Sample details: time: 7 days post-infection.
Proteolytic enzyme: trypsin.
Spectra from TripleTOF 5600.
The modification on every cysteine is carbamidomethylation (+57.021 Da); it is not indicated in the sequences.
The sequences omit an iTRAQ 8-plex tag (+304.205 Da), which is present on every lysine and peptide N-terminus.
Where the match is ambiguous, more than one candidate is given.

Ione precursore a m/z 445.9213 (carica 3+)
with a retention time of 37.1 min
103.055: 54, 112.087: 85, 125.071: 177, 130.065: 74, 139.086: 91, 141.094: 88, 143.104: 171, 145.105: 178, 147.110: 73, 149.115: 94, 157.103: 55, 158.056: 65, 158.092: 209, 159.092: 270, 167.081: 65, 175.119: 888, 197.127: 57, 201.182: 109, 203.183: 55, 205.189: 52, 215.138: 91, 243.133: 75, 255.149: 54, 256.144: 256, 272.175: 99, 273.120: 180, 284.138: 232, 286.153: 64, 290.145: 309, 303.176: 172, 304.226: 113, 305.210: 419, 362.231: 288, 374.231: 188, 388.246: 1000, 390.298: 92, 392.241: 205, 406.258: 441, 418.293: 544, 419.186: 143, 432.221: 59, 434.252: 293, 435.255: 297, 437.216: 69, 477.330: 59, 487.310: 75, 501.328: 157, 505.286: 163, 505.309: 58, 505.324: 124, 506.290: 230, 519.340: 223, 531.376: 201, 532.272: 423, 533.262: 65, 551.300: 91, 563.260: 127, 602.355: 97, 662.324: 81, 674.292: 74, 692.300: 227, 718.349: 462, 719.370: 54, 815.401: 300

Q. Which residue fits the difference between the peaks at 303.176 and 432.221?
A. The gap equals 129.045 and corresponds to glutamate (E), which has a residue mass of 129.043.

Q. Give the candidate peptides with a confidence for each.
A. LLIEMEQR
Certainty: near certain
Could also be: none in contention

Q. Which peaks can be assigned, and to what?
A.
175.119: y(1)
418.293: b(1)
305.210: tag ion
692.300: y(5)
158.092: y(1)-NH3
531.376: b(2)
303.176: y(2)
563.260: y(4)
390.298: a(1)
112.087: imm(R-NH3)
674.292: y(5)-H2O
286.153: y(2)-NH3
432.221: y(3)

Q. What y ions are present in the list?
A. y1, y2, y3, y4 and y5.

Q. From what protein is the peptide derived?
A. Creatine kinase B-type (CKB, A0ABI7XBY7), residues 442 to 449.